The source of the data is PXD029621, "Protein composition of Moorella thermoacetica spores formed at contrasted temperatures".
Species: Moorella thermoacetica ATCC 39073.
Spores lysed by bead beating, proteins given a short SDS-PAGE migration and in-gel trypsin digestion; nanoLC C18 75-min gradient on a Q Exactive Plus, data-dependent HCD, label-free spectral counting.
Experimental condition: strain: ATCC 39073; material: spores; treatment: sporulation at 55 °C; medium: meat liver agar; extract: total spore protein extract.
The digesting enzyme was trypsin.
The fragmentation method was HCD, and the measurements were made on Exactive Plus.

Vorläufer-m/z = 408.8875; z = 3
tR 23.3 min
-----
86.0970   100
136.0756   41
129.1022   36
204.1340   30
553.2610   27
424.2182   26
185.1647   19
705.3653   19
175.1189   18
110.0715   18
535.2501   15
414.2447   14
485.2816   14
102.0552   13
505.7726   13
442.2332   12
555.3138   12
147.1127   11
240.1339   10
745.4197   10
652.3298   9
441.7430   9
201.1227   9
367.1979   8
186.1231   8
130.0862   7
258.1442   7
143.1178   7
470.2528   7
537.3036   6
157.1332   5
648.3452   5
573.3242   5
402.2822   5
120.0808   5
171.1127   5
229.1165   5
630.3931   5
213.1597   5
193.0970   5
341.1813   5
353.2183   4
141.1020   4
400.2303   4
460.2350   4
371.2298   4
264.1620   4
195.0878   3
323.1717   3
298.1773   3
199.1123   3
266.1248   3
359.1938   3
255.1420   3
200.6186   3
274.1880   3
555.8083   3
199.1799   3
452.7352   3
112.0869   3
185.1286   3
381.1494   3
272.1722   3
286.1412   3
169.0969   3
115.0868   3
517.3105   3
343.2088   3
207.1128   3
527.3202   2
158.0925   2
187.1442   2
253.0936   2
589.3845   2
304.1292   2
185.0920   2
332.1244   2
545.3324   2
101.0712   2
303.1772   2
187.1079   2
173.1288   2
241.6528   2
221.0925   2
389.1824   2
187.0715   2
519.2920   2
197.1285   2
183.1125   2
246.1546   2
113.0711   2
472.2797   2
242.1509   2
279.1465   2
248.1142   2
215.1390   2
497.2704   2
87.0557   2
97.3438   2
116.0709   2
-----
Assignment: EKTTIVEGYGK 99%
Mods: none
Error: +0.7 ppm
Bond coverage: 9 of 10
Observed mass: 1223.641 Da
Residues the ladder does not order: E1-K2
Fragment matches:
147.1127  y1
204.1340  y2
367.1979  y3
424.2182  y4
553.2610  y5
652.3298  y6
323.1717  y9^3
258.1442  b2
359.1938  b3
460.2350  b4
573.3242  b5
129.1022  y1-18
130.0862  y1-17
186.1231  y2-18
187.1079  y2-17
535.2501  y5-18
240.1339  b2-18
341.1813  b3-18
442.2332  b4-18
555.3138  b5-18
102.0552  a1
545.3324  a5
187.0715  internal-EG
187.1442  internal-TI-28
193.0970  internal-GY-28
197.1285  internal-TI-18
201.1227  internal-VE-28
215.1390  internal-TI
221.0925  internal-GY
229.1165  internal-VE
286.1412  internal-VEG
86.0970  immonium L/I
136.0756  immonium Y
Likely co-fragmented peptide: LVAGHDLDKVR (3+, m/z 408.23): y1 175.1189, b2 213.1597, y2 274.1880, y3 402.2822, y4 517.3105, y5 630.3931, y6 745.4197